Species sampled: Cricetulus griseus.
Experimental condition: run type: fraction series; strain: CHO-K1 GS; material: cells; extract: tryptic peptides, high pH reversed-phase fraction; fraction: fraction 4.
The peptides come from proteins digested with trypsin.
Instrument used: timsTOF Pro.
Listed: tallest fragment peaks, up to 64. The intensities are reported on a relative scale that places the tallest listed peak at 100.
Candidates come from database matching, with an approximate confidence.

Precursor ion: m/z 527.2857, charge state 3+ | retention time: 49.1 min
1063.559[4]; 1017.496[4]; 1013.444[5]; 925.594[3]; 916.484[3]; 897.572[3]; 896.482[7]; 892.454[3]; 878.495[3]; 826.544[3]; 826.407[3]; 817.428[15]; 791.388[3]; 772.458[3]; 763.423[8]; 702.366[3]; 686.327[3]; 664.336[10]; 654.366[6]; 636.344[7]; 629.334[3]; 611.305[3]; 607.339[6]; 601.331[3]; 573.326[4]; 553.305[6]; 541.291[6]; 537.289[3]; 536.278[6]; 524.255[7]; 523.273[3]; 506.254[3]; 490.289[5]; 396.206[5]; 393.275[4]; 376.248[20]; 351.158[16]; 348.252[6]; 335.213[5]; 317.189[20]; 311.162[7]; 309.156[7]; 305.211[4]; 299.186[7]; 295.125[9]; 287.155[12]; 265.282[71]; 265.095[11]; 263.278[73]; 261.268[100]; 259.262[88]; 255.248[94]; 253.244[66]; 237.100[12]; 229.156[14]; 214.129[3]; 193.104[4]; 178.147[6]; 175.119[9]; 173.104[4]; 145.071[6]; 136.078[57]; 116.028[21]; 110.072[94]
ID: (+304.21)-AC(+57.02)QVYIQHTR - 0.99
Formula: C62[13C]7H111N19[15N]2O19S
Mass error: +5.8 ppm
Intensity explained: 26%
Bond coverage: 7 of 9
Precursor neutral mass: 1578.835 Da
Fragment matches: y1 (175.12); y4 (541.29); y5 (654.37); y6 (817.43); y7 (916.48); b1 (376.25); b2 (536.28); b3 (664.34); b4 (763.42); y3-NH3 (396.21); y4-H2O (523.27); y4-NH3 (524.26); a1 (348.25); a3 (636.34); Imm-H (110.07); Imm-Y (136.08); tag ion (305.21)